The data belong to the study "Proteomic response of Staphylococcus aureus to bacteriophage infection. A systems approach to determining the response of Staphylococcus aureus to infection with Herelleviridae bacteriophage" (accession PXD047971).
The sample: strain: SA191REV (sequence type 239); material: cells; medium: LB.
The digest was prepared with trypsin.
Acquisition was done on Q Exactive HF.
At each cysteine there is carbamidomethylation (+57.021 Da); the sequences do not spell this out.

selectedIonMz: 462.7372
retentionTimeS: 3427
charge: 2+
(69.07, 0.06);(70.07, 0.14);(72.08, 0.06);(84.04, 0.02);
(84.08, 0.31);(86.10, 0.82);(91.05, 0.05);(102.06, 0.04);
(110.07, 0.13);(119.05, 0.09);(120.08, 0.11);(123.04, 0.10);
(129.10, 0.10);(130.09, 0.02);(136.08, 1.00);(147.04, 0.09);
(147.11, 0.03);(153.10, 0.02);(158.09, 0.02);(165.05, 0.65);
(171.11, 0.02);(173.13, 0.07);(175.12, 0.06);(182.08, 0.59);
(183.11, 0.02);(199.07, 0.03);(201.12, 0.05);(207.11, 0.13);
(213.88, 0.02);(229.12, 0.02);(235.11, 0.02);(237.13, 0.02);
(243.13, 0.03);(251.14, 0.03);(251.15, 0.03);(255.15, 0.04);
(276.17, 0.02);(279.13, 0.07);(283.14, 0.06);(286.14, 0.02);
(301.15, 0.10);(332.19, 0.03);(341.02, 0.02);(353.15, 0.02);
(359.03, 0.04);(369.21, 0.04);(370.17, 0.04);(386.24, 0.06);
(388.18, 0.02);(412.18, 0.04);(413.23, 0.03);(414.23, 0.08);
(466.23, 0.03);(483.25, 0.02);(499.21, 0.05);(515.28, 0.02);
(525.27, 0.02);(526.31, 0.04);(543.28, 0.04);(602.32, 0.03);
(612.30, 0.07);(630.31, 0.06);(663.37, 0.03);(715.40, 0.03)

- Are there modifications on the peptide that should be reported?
  No modification to report.

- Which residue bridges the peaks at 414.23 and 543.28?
  The match is glutamate (E): gap 129.05, residue mass 129.04.

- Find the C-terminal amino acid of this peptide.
  Y (tyrosine).

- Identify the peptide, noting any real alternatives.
  KGDIESIY [99%]

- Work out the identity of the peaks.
  136.08 immonium Y; 86.10 immonium L/I; 182.08 y1; 84.08 immonium K-NH3; 301.15 b3; 414.23 b4; 173.13 int SI-CO; 612.30 b6-H2O; 283.14 b3-H2O; 630.31 b6; 386.24 a4; 201.12 int SI; 543.28 b5; 102.06 immonium E; 602.32 a6; 243.13 int IE; 525.27 b5-H2O; 84.04 immonium E-H2O; 286.14 int GDI; 183.11 int SI-H2O; 229.12 int DI; 515.28 a5